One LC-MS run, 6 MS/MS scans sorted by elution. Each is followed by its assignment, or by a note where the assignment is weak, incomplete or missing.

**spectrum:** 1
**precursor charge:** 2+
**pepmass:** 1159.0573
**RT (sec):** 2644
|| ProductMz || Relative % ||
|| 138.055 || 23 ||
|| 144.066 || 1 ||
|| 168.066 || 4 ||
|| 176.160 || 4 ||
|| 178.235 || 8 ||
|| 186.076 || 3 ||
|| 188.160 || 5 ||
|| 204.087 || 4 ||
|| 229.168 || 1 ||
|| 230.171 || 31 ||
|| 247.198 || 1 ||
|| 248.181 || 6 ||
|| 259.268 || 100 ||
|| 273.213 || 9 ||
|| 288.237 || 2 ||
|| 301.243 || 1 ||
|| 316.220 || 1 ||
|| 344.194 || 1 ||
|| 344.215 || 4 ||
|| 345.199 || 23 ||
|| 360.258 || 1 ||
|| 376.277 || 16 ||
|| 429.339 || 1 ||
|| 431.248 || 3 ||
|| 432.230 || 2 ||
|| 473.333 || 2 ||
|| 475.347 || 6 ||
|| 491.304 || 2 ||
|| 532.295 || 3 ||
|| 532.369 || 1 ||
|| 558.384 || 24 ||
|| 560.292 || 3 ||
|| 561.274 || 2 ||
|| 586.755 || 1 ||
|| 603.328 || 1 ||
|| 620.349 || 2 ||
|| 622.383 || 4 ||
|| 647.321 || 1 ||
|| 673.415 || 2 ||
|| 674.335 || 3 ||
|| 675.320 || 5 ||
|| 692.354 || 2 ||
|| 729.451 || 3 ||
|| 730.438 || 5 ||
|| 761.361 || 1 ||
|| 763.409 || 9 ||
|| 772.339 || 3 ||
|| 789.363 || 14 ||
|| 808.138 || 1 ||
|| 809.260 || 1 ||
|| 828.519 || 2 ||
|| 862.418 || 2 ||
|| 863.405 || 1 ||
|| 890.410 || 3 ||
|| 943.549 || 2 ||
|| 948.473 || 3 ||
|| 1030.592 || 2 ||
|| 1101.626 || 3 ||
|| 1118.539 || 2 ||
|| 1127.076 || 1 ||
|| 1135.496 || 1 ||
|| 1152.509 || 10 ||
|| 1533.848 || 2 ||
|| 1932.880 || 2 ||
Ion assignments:
ion	m/z
y1	376.277
y2	475.347
y3	622.383
b1	345.199
b2	432.230
b3	561.274
b4	675.320
b5	789.363
b6	890.410
b8	1152.509
y3-CH4SO	558.384
y5-CH4SO	729.451
y6-CH4SO	828.519
b5-NH3	772.339
a4	647.321
a6	862.418
whole tag	230.171
Candidate sequences:
1) (+229.16)-N(+0.98)SENNTFDASNVGNM(+15.99)VK(+229.16) selected as M+1, probability 25%
2) (+229.16)-N(+0.98)SENNTFDASNVGN(+0.98)M(+15.99)VK(+229.16), probability 20%
3) (+229.16)-NSENN(+0.98)TFDASNVGN(+0.98)M(+15.99)VK(+229.16), probability 10%
4) (+229.16)-N(+0.98)SENNTFDASN(+0.98)VGNM(+15.99)VK(+229.16), probability 10%

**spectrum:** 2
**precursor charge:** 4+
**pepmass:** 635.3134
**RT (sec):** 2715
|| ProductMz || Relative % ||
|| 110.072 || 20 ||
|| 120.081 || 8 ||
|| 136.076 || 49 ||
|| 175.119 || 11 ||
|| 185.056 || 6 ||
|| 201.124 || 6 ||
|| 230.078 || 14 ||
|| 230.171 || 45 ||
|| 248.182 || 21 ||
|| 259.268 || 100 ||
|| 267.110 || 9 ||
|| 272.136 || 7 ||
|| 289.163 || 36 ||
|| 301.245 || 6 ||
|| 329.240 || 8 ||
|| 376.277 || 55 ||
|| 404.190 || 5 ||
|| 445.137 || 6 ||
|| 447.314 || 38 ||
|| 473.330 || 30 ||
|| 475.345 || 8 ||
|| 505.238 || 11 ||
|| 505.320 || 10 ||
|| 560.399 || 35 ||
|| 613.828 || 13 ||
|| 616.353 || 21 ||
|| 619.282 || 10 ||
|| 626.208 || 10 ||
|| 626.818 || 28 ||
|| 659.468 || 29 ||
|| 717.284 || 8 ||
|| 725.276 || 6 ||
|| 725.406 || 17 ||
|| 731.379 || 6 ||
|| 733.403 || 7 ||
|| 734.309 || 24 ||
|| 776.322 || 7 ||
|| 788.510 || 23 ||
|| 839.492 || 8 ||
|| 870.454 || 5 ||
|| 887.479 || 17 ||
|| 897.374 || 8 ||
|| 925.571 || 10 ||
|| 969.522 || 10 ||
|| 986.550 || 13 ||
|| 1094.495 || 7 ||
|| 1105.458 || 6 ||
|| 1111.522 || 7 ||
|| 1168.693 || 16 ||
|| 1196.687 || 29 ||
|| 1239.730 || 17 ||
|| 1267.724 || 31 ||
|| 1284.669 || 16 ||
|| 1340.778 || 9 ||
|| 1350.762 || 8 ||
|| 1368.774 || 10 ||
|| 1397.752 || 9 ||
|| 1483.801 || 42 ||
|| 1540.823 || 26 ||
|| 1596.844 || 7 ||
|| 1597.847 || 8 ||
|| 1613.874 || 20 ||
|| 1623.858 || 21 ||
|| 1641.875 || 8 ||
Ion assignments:
ion	m/z
y1	175.119
y2	289.163
y3	404.190
y4	505.238
y5	619.282
y6	734.309
y7	897.374
b1	329.240
b4	616.353
b5	731.379
b6	887.479
b7	986.550
b9	1196.687
b10	1267.724
b11	1368.774
b12	1483.801
b13	1540.823
b14	1641.875
y2-NH3	272.136
y6-NH3	717.284
b6-NH3	870.454
b7-NH3	969.522
b11-H2O	1350.762
b12-H2O^2+	733.403
b14-H2O	1623.858
a1	301.245
a3	473.330
a9	1168.693
a10	1239.730
a11	1340.778
a14	1613.874
internal-N(+0.98)N	230.078
immonium Y	136.076
whole tag	230.171
Candidate sequences:
1) (+229.16)-VTADDRVPLATDGTYN(+0.98)NTN(+0.98)NR, probability 85%
2) (+229.16)-VTADDRVPLATDGTYNN(+0.98)TN(+0.98)NR, probability 10%
These differ only in where the modification sits.
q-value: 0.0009

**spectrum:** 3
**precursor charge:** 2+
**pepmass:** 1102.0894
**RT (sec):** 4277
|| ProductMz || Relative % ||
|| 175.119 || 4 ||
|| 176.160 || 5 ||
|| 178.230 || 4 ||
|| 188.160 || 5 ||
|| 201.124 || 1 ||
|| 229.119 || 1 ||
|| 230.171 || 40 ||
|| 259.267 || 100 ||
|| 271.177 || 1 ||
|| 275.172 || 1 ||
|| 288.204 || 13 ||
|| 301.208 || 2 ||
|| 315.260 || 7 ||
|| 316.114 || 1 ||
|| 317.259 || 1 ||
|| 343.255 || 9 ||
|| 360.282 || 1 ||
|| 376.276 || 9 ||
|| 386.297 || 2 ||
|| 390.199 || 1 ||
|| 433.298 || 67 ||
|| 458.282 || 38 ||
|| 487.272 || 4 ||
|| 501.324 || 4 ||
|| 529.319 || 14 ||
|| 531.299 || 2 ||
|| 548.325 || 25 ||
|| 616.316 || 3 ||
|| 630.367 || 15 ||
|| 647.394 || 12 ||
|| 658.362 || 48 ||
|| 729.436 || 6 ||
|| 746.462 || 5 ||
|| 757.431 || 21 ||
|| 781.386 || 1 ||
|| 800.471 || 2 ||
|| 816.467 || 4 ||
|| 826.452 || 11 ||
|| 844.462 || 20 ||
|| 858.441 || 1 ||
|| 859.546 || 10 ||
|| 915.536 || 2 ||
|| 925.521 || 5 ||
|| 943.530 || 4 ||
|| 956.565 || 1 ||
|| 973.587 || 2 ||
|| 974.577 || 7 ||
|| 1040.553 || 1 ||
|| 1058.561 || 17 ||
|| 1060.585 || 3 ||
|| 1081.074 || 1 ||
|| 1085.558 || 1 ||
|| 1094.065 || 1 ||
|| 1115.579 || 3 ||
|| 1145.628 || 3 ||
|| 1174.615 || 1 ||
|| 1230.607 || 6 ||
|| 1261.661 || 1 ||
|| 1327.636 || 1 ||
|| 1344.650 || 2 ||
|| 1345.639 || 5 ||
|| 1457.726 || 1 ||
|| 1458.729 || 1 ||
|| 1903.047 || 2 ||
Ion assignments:
ion	m/z
y1	376.276
y2	433.298
y3	548.325
y4	647.394
y5	746.462
y6	859.546
y7	973.587
b1	343.255
b2	458.282
b3	529.319
b4	658.362
b5	757.431
b6	844.462
b7	943.530
b8	1058.561
b9	1115.579
b10	1230.607
b11	1344.650
b12	1457.726
y3-NH3	531.299
y4-NH3	630.367
y5-NH3	729.436
y7-NH3	956.565
b6-H2O	826.452
b7-H2O	925.521
b8-H2O	1040.553
a1	315.260
a3	501.324
a6	816.467
a7	915.536
internal-EV-CO	201.124
internal-EV	229.119
internal-DAE	316.114
whole tag	230.171
b12 M+1	1458.729
Candidate sequences:
1) (+229.16)-LDAEVSVDGN(+0.98)NLVVN(+0.98)GK(+229.16), probability 98%

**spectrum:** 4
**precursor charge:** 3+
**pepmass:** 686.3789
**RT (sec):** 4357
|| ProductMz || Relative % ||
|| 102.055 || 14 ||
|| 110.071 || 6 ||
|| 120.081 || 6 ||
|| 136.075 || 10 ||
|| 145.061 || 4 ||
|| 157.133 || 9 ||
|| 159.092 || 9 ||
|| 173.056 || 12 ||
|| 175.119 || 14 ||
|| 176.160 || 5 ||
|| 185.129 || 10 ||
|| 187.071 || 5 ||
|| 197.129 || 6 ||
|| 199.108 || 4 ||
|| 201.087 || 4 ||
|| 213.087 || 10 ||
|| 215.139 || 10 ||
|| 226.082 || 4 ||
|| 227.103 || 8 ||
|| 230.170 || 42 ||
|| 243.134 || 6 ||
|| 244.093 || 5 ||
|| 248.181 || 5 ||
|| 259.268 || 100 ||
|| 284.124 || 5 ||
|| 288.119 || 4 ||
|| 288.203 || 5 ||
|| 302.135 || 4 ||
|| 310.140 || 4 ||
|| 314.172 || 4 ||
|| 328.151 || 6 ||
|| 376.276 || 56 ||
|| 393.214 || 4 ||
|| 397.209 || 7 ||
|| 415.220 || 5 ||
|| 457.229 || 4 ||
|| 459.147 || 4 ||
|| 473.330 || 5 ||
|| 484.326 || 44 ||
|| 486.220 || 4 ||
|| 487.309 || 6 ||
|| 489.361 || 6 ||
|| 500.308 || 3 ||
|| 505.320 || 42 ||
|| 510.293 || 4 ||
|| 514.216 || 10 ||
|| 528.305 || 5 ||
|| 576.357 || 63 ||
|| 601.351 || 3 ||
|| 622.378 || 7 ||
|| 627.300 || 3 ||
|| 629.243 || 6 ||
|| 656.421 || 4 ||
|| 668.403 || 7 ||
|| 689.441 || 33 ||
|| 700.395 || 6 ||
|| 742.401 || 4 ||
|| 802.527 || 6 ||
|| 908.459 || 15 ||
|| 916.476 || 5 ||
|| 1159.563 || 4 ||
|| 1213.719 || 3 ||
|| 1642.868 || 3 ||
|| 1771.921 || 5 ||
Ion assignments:
ion	m/z
y1	376.276
y2	505.320
y3	576.357
y4	689.441
y5	802.527
b2	185.129
b3	314.172
b4	415.220
b5	528.305
b7	742.401
y2-H2O	487.309
b4-H2O	397.209
b5-H2O	510.293
a2	157.133
a5	500.308
internal-AET-H2O	284.124
internal-ETG	288.119
internal-AET	302.135
internal-PET-H2O	310.140
internal-PET	328.151
internal-PETGE	514.216
internal-PETGEI	627.300
immonium E	102.055
whole tag	230.170
Candidate sequences:
1) LAETLVDPETGEILAEK(+229.16), probability 99%
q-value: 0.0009

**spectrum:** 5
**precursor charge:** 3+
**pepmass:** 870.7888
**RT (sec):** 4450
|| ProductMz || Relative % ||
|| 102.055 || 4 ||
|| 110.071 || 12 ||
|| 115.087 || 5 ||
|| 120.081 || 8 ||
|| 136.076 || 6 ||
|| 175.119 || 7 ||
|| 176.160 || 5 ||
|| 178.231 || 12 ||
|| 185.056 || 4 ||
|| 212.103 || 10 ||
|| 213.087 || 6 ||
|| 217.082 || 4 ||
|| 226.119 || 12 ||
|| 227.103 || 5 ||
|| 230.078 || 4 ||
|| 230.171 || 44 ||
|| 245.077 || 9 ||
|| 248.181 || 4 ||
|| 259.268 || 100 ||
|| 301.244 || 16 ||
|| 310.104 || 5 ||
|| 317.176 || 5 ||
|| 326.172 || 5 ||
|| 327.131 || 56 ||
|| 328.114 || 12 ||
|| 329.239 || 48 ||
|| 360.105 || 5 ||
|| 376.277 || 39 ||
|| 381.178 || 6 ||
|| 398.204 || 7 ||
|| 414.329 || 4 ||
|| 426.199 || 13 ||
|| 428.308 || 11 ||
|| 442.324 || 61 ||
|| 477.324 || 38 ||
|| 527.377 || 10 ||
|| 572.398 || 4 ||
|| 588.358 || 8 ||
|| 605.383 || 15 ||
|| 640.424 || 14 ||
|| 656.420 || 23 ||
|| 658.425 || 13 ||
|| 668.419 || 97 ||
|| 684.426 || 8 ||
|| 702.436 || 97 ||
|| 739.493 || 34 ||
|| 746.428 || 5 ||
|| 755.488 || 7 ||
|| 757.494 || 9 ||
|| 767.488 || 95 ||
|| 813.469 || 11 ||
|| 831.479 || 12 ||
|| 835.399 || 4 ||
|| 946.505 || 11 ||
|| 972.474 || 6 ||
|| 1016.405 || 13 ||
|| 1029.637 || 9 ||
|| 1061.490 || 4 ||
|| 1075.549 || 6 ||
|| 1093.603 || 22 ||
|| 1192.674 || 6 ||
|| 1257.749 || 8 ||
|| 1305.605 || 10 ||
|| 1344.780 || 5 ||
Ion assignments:
ion	m/z
y1	376.277
y2	477.324
y3	605.383
y4	702.436
y5	831.479
y6	946.505
y7	1075.549
y9	1305.605
b1	329.239
b2	442.324
b4	668.419
b5	767.488
b8	1093.603
b9	1192.674
y3-NH3	588.358
y4-H2O	684.426
y5-H2O	813.469
a1	301.244
a2	414.329
a4	640.424
a5	739.493
internal-PN	212.103
internal-N(+0.98)E-CO	217.082
internal-PQ	226.119
internal-PE	227.103
internal-ND	230.078
internal-N(+0.98)E	245.077
internal-PEV	326.172
internal-PND	327.131
internal-DN(+0.98)E	360.105
internal-VPND	426.199
immonium E	102.055
whole tag	230.171
Candidate sequences:
1) (+229.16)-VLPEVPNDVIDN(+0.98)EDEPQTK(+229.16), probability 95%
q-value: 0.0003

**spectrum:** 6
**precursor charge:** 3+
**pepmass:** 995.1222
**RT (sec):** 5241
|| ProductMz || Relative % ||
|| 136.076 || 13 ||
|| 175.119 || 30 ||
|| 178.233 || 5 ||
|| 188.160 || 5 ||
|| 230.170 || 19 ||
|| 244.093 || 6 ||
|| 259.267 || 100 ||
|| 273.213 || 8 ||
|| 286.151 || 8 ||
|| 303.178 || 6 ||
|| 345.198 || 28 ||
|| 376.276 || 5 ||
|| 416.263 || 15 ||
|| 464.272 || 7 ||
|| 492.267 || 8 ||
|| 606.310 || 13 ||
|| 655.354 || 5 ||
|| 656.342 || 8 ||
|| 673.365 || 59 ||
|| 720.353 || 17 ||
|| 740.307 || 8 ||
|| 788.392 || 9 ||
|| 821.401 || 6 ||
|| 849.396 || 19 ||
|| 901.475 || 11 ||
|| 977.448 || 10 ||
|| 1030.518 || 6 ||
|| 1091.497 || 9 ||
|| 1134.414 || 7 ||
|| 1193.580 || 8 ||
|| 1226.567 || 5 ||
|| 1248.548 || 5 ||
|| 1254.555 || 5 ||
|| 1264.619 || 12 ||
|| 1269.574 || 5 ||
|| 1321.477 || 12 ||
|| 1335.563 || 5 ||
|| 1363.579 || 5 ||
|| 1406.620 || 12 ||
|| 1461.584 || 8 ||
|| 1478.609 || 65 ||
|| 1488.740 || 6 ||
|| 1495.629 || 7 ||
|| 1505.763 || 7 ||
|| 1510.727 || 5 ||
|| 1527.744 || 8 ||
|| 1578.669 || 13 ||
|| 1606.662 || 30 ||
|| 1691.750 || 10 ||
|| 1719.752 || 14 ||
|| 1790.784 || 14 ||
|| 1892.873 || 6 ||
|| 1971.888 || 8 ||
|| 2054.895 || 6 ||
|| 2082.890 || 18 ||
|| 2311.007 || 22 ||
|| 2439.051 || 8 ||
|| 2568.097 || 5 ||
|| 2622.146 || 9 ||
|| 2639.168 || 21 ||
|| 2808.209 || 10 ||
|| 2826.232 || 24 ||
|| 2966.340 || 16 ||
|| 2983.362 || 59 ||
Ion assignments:
ion	m/z
y1	175.119
y2	303.178
y3	416.263
y5	673.365
y6	788.392
y7	901.475
y8	1030.518
y9	1193.580
y10	1264.619
y12	1505.763
y15	1892.873
y21	2639.168
b1	345.198
b2	492.267
b3	606.310
b4	720.353
b5	849.396
b6	977.448
b7	1091.497
b8	1254.555
b10	1478.609
b11	1606.662
b12	1719.752
b13	1790.784
b15	2082.890
b17	2311.007
b18	2439.051
b19	2568.097
y2-NH3	286.151
y5-H2O	655.354
y5-NH3	656.342
y12-NH3	1488.740
y21-NH3	2622.146
b10-NH3	1461.584
a2	464.272
a5	821.401
a8	1226.567
a11	1578.669
a12	1691.750
a15	2054.895
precursor	2983.362
internal-NE	244.093
immonium Y	136.076
whole tag	230.170
Candidate sequences:
1) (+229.16)-DFNNEQNYSDQIAYEIDQEIQR, carrying a sodium ion in place of a proton (+21.982 Da) at an undetermined site, probability 90%

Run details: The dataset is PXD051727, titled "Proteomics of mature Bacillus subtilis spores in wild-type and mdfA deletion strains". Organism of origin: Bacillus subtilis PY79. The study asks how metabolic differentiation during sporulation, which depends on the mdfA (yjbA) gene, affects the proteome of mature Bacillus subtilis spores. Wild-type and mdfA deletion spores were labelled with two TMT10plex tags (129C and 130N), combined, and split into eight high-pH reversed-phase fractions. Sample conditions: strain: PY79; material: mature spores; extract: high pH reversed-phase peptide fraction; fraction: 1. The enzyme used for digestion was trypsin. Instrument of acquisition: Orbitrap Fusion.